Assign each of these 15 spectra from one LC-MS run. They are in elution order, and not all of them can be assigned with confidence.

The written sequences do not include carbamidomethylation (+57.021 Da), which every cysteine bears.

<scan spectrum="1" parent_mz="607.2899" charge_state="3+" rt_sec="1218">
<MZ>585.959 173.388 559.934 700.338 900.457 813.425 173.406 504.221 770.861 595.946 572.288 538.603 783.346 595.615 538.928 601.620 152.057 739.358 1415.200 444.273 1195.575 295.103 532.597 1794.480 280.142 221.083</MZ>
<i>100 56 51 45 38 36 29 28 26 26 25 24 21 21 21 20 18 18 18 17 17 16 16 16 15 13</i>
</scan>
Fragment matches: 280.142 is b3, 504.221 is b9(2+), 559.934 is y13(3+), 572.288 is y4, 585.959 is parent-CH4SO(3+), 601.620 is parent-NH3(3+), 700.338 is y5, 770.861 is y12(2+), 783.346 is b7, 813.425 is y6, 900.457 is y7
Interpretation: AAHEQVM[Oxidation]HSLQYAYR [90%]
Cleavages seen: 7 of 14
From protein: Large ribosomal subunit protein bL20 (rplT, A0A0D8FT79)
Protein's organism: Ferrimicrobium acidiphilum
Measured neutral mass: 1818.848 Da

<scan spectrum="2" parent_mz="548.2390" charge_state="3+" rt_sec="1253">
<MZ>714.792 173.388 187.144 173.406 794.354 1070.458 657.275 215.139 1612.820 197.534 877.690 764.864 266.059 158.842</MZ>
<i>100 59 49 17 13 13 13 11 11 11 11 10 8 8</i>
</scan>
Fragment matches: 187.144 is a2, 215.139 is b2, 657.275 is y10(2+), 714.792 is y11(2+), 794.354 is y6, 1070.458 is y8
Interpretation: TIDNEFESDECRK [90%]
Cleavages seen: 4 of 12
From protein: Anti-sigma factor RshA (rshA, A0A0D8FVJ3)
Protein's organism: Ferrimicrobium acidiphilum
Measured neutral mass: 1641.695 Da

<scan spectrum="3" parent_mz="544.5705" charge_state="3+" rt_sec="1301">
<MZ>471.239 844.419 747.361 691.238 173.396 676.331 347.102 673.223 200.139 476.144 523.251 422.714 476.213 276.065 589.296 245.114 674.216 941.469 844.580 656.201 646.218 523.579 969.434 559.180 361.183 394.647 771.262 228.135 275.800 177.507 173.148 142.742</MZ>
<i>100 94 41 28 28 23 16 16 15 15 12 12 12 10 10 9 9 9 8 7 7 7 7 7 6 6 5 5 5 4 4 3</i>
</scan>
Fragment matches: 276.065 is b2, 347.102 is b3, 361.183 is y3, 422.714 is y8(2+), 471.239 is y9(2+), 476.144 is b4, 476.213 is y4, 559.180 is b5-H2O, 589.296 is y5, 673.223 is b6-H2O, 674.216 is b6-NH3, 676.331 is y6, 691.238 is b6, 747.361 is y7, 771.262 is b7-NH3, 844.419 is y8, 941.469 is y9
Interpretation: CDAETNPPASIDEGR [99%]
Cleavages seen: 10 of 14
From protein: Phage tail sheath protein (FEAC_28460, A0A0D8FR14)
Protein's organism: Ferrimicrobium acidiphilum
Measured neutral mass: 1630.690 Da

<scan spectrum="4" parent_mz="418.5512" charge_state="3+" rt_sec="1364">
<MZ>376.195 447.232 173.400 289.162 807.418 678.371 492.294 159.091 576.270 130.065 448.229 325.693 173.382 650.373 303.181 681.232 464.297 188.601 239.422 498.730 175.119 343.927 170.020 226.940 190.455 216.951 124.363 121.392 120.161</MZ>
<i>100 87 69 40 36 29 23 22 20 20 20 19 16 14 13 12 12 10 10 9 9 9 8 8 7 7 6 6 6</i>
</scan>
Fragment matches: 159.091 is immonium W, 175.119 is y1, 188.601 is y4(2+), 289.162 is y3, 376.195 is y4, 447.232 is y5, 464.297 is a5, 492.294 is b5, 576.270 is y6, 678.371 is b6, 807.418 is b7
Interpretation: LLHGAWEASGGR [99%]
Cleavages seen: 6 of 11
From protein: Transaldolase (tal, A0A0D8FYC5)
Protein's organism: Ferrimicrobium acidiphilum
Measured neutral mass: 1252.632 Da

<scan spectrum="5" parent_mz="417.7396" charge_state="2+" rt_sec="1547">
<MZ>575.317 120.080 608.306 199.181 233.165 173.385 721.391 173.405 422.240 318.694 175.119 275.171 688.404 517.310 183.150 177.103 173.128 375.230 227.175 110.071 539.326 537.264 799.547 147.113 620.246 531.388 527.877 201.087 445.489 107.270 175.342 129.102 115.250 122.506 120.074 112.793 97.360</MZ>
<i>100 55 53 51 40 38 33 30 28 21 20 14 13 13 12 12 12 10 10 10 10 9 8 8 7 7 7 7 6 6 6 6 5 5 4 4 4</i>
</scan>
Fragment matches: 120.080 is immonium F, 129.102 is y1-H2O, 147.113 is y1, 199.181 is a2, 227.175 is b2, 275.171 is y3, 422.240 is y4, 537.264 is y5, 608.306 is y6, 721.391 is y7
Interpretation: ILADFGAK [99%]
Cleavages seen: 6 of 7
From protein: Succinyl-CoA:(R)-benzylsuccinate CoA-transferase subunit BbsF (bbsF1, A0A0D8FV37)
Protein's organism: Ferrimicrobium acidiphilum
Measured neutral mass: 833.465 Da

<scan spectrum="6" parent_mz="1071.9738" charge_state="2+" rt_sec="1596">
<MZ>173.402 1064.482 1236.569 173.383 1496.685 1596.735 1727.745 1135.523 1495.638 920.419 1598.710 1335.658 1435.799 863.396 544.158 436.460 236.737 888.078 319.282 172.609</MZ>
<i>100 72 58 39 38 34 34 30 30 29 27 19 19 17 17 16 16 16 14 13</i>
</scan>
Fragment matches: 863.396 is y9, 920.419 is y10, 1064.482 is y12, 1135.523 is y13, 1236.569 is y14, 1335.658 is y15, 1495.638 is y16, 1596.735 is y17, 1727.745 is y18
Interpretation: MAGGVMTCVTAGSGANACGSGVK [90%]
Cleavages seen: 9 of 22
From protein: Oligopeptide-binding protein AppA (appA1, A0A0D8FR19)
Protein's organism: Ferrimicrobium acidiphilum
Measured neutral mass: 2141.933 Da

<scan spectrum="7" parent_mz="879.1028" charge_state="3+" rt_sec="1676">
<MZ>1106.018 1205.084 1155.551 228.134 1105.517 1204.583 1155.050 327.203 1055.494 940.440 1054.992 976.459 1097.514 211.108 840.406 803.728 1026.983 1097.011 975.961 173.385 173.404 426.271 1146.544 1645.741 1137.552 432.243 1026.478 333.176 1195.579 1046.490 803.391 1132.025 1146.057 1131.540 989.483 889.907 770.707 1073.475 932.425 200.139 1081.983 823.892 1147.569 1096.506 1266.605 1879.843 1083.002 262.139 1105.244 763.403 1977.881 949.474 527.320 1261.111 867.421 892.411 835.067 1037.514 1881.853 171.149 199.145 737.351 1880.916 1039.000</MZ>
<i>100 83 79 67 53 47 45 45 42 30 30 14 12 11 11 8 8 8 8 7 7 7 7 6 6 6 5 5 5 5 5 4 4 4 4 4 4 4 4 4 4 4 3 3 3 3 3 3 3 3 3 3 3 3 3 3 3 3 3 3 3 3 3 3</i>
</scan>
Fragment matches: 171.149 is int. VV-CO, 199.145 is int. VV, 200.139 is a2, 211.108 is b2-NH3, 228.134 is b2, 262.139 is y2, 327.203 is b3, 333.176 is y3, 426.271 is b4, 432.243 is y4, 527.320 is b5, 763.403 is y7, 803.391 is y23(3+), 803.728 is y23(3+) M+1, 940.440 is y17(2+), 949.474 is y8, 975.961 is y18(2+), 976.459 is y18(2+) M+1, 1026.478 is y19(2+), 1026.983 is y19(2+) M+1, 1046.490 is y20-NH3(2+), 1054.992 is y20(2+), 1055.494 is y20(2+) M+1, 1096.506 is y21-H2O(2+), 1097.011 is y21-NH3(2+), 1097.514 is y21-NH3(2+) M+1, 1105.517 is y21(2+), 1106.018 is y21(2+) M+1, 1137.552 is y10, 1146.057 is y22-H2O(2+), 1146.544 is y22-NH3(2+), 1155.050 is y22(2+), 1155.551 is y22(2+) M+1, 1195.579 is y23-H2O(2+), 1204.583 is y23(2+), 1205.084 is y23(2+) M+1, 1266.605 is y11, 1645.741 is y15, 1879.843 is y17
Interpretation: VQVVTGTAPHGQGHETSWSMIVADK [99%]
Cleavages seen: 15 of 24
From protein: Carbon monoxide dehydrogenase large chain (cutL1, A0A0D8FW69)
Protein's organism: Ferrimicrobium acidiphilum
Measured neutral mass: 2634.287 Da

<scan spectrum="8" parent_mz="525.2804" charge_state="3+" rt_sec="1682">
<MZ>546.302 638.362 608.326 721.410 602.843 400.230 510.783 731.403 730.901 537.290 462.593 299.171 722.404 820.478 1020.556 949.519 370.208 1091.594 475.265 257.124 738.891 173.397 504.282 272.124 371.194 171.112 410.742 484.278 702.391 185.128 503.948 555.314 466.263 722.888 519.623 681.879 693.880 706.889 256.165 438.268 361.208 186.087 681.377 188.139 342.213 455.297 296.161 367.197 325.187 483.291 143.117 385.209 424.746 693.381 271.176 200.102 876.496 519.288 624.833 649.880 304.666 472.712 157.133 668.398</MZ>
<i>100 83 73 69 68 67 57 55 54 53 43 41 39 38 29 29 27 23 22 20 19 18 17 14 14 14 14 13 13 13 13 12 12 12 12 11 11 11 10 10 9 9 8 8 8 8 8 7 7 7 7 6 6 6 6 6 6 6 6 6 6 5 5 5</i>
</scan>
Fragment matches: 472.712 is b8(2+), 503.948 is parent-CH4SO(3+), 504.282 is parent-CH4SO(3+) M+1, 624.833 is y11(2+), 681.377 is y12(2+), 681.879 is y12(2+) M+1, 706.889 is y13-CH4SO(2+), 738.891 is y13(2+)
Interpretation: PDLDRM[Oxidation]EAIVSLAK [90%]
Cleavages seen: 4 of 13
From protein: Glycine--tRNA ligase (glyQS, A0A0D8FUN0)
Protein's organism: Ferrimicrobium acidiphilum
Measured neutral mass: 1572.819 Da

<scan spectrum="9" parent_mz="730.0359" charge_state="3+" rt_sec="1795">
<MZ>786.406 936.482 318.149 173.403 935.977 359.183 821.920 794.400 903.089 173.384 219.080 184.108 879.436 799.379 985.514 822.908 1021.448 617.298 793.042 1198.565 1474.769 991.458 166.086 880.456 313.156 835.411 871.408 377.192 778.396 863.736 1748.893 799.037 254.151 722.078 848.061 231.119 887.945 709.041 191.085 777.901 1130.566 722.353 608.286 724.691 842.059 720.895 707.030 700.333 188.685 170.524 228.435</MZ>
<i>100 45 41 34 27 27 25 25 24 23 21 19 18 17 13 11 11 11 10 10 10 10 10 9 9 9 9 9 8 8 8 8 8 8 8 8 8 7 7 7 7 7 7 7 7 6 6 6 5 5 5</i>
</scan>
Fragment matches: 191.085 is a2, 219.080 is b2, 254.151 is b3-CH4SO, 318.149 is b3, 617.298 is b6, 777.901 is y13-NH3(2+), 778.396 is y13-NH3(2+) M+1, 786.406 is y13(2+), 821.920 is y14(2+), 879.436 is y15(2+), 935.977 is y16(2+), 936.482 is y16(2+) M+1, 985.514 is y17(2+)
Interpretation: M[Oxidation]AVLDAPPGM[Oxidation]SVQQIKEWR [90%]
Cleavages seen: 5 of 18
From protein: Phage tail sheath protein (FEAC_28460, A0A0D8FR14)
Protein's organism: Ferrimicrobium acidiphilum
Measured neutral mass: 2187.086 Da

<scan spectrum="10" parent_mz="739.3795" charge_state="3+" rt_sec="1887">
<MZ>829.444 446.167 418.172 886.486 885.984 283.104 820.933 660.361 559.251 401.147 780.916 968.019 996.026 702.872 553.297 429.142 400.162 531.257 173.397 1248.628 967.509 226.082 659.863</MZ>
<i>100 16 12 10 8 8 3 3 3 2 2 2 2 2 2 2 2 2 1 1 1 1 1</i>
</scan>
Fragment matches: 226.082 is b2, 283.104 is b3, 418.172 is a4, 429.142 is b4-NH3, 446.167 is b4, 531.257 is a5, 559.251 is b5, 702.872 is y12(2+), 780.916 is y14(2+), 820.933 is y15-NH3(2+), 829.444 is y15(2+), 885.984 is y16(2+), 886.486 is y16(2+) M+1, 967.509 is y17(2+), 996.026 is y18(2+), 1248.628 is y11
Interpretation: [Gln->pyro-Glu]-QNGYIPGVRPGQATQQYLSR [90%]
Cleavages seen: 7 of 19
From protein: Protein translocase subunit SecY (secY, A0A0D8FYR4)
Protein's organism: Ferrimicrobium acidiphilum
Measured neutral mass: 2215.117 Da

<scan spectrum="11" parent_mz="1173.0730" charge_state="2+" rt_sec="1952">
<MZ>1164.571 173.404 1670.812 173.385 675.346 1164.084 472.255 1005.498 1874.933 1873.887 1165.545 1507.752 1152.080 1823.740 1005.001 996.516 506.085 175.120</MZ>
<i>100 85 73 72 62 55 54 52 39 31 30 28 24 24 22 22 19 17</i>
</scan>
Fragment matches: 175.120 is y1, 472.255 is b4, 675.346 is y6, 1164.084 is parent-H2O(2+), 1164.571 is parent-NH3(2+), 1670.812 is b15, 1873.887 is y17
Interpretation: LRSDLSGLYSSVYNDEQGVSR [60%]; alternatively another sequence or form [40%]
Measured neutral mass: 2344.131 Da

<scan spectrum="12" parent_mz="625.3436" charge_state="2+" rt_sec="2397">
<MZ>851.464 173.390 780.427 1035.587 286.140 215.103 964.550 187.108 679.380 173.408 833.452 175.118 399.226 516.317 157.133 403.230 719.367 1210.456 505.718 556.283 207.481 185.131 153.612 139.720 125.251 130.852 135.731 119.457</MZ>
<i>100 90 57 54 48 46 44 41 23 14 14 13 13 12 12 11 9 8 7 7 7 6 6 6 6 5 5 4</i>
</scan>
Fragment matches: 157.133 is int. AL-CO, 175.118 is y1, 185.131 is int. AL, 187.108 is a2, 215.103 is b2, 286.140 is b3, 399.226 is b4, 403.230 is y3, 516.317 is y4, 679.380 is y5, 780.427 is y6, 833.452 is y7-H2O, 851.464 is y7, 964.550 is y8, 1035.587 is y9
Interpretation: DVALATYLLDR [99%]
Cleavages seen: 8 of 10
From protein: Penicillin-binding protein 4 (pbpE, A0A0D8FQP7)
Protein's organism: Ferrimicrobium acidiphilum
Measured neutral mass: 1248.673 Da

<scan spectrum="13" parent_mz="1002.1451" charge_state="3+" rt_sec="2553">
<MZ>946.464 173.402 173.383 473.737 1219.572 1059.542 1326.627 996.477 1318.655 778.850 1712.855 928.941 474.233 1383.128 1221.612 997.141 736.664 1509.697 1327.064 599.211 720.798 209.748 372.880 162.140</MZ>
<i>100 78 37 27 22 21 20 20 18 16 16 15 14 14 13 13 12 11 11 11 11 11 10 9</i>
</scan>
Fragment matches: 473.737 is y8(2+), 778.850 is b14-NH3(2+), 946.464 is y8, 996.477 is parent-NH3(3+), 1059.542 is y9, 1219.572 is y10, 1318.655 is y11
Interpretation: QLIDNTDEFGHMATIVCLPPEFVSDR [60%]; alternatively another sequence or form [40%]
Measured neutral mass: 3003.413 Da

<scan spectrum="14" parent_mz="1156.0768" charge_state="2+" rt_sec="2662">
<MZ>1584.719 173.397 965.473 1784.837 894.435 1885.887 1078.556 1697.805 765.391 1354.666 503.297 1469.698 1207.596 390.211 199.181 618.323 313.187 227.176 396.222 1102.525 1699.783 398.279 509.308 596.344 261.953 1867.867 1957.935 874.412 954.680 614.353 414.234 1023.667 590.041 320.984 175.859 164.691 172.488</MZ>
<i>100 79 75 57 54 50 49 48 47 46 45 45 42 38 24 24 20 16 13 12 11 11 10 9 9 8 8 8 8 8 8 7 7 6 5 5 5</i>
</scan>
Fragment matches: 199.181 is a2, 227.176 is b2, 313.187 is int. IAGA, 390.211 is y4, 503.297 is y5, 509.308 is b6-H2O, 596.344 is b7-H2O, 614.353 is b7, 618.323 is y6, 765.391 is y7, 894.435 is y8, 965.473 is y9, 1078.556 is y10, 1207.596 is y11, 1354.666 is y12, 1469.698 is y13, 1584.719 is y14, 1697.805 is y15, 1784.837 is y16, 1867.867 is y17-H2O, 1885.887 is y17
Interpretation: LIAGATSLDDFELAEFDIGSAR [99%]
Cleavages seen: 15 of 21
From protein: Ubiquinone biosynthesis O-methyltransferase (ubiG2, A0A0D8FUY8)
Protein's organism: Ferrimicrobium acidiphilum
Measured neutral mass: 2310.139 Da

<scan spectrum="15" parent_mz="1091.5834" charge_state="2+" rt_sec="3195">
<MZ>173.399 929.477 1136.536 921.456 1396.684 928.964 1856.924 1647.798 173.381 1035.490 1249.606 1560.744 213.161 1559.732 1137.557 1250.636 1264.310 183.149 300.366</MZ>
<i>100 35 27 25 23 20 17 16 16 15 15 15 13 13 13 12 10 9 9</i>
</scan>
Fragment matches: 213.161 is b2, 921.456 is y7, 928.964 is y15(2+), 1035.490 is y8, 1136.536 is y9, 1249.606 is y10, 1396.684 is y11, 1559.732 is y12, 1560.744 is y12 M+1, 1856.924 is y15
Interpretation: LVLPISYFITNPFENWTK [90%]
Cleavages seen: 8 of 17
From protein: Miniconductance mechanosensitive channel MscM (mscM, A0A0D8FUT0)
Protein's organism: Ferrimicrobium acidiphilum
Measured neutral mass: 2181.152 Da

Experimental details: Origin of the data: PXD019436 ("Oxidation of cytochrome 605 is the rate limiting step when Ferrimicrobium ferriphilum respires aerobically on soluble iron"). Taxonomy: Ferrimicrobium acidiphilum DSM 19497. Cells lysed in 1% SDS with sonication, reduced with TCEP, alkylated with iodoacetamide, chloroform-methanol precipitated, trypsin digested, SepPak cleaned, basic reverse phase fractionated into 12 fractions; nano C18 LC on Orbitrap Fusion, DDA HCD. Conditions of this sample: run type: fraction series; strain: DSM 19497; material: cells; fraction: basic reverse phase fraction 11. Peptides were produced with trypsin as the protease. Run on Orbitrap Fusion, fragmented with HCD.